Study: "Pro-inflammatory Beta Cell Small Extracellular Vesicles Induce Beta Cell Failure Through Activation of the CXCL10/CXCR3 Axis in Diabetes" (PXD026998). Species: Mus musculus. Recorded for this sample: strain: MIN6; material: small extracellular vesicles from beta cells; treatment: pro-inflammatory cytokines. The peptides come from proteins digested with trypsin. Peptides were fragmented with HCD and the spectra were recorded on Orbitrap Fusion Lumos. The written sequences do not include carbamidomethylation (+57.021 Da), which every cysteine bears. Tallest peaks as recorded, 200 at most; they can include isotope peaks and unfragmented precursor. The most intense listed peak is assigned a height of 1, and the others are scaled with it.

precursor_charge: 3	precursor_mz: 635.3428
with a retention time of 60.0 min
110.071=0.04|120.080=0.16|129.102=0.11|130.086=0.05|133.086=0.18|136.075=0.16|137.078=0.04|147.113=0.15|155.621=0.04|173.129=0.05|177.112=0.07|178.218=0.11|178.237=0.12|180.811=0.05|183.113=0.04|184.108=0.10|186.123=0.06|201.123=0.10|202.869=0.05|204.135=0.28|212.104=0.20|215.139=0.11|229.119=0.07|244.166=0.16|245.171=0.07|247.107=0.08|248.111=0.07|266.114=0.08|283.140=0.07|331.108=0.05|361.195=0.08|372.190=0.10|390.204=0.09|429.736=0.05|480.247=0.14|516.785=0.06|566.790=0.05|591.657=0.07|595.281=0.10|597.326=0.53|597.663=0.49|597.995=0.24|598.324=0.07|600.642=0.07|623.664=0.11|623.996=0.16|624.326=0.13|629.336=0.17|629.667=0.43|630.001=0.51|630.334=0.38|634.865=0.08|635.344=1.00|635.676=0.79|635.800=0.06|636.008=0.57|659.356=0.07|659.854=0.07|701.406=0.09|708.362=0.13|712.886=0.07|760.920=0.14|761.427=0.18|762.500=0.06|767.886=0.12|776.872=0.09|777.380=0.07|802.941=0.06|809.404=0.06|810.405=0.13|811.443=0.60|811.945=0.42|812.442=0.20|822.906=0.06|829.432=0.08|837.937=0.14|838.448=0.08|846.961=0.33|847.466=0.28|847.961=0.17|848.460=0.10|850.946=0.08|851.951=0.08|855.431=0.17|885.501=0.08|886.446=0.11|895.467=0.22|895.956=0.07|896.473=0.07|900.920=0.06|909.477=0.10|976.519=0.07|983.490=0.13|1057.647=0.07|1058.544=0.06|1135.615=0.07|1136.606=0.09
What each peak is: 147.113 -> y1+ +K | 204.135 -> y2+ +G | 480.247 -> y4+ +FE | 595.281 -> y5+ +D | 708.362 -> y6+ +L | 855.431 -> y7+ +F | 983.490 -> y8+ +Q | 760.920 -> y13++ | 811.443 -> y14++ +T | 846.961 -> y15++ +A | 597.326 -> y16+++ +P | 212.104 -> b2+ +NP | 283.140 -> b3+ +A | 712.886 -> b13++ | 850.946 -> b15++ +FE | 129.102 -> y1-H2O+ | 130.086 -> y1-NH3+ | 186.123 -> y2-H2O+ | 802.941 -> y14-NH3++ | 266.114 -> b3-NH3+ | 516.785 -> b10-NH3++ | 184.108 -> a2+ | 629.336 -> p-H2O+++ | 629.667 -> p-NH3+++ | 635.344 -> p+++ | 201.123 -> internal LD-CO | 229.119 -> internal LD | 120.080 -> imm(F) | 597.663 -> y16+++ isotope | 597.995 -> y16+++ 2nd isotope | 598.324 -> y16+++ 3rd isotope | 630.001 -> p-NH3+++ isotope | 630.334 -> p-NH3+++ 2nd isotope | 635.676 -> p+++ isotope | 636.008 -> p+++ 2nd isotope | 761.427 -> y13++ isotope | 811.945 -> y14++ isotope | 812.442 -> y14++ 2nd isotope | 847.466 -> y15++ isotope | 847.961 -> y15++ 2nd isotope | 848.460 -> y15++ 3rd isotope
Rank 1: NPATGRKPVQFLDFEGK [99%]
Modifications: none | Calculated mass: 1902.9952 Da | Mass error: +6.0 ppm | Share of listed intensity explained: 67% | Protein match: Sodium-coupled neutral amino acid transporter 5 (Slc38a5, Q3U1J0) | Location: 41-57 | Taxon: Mus musculus | Observed mass: 1903.007 Da | Residues whose order the peaks leave open: G5-V9, F14-E15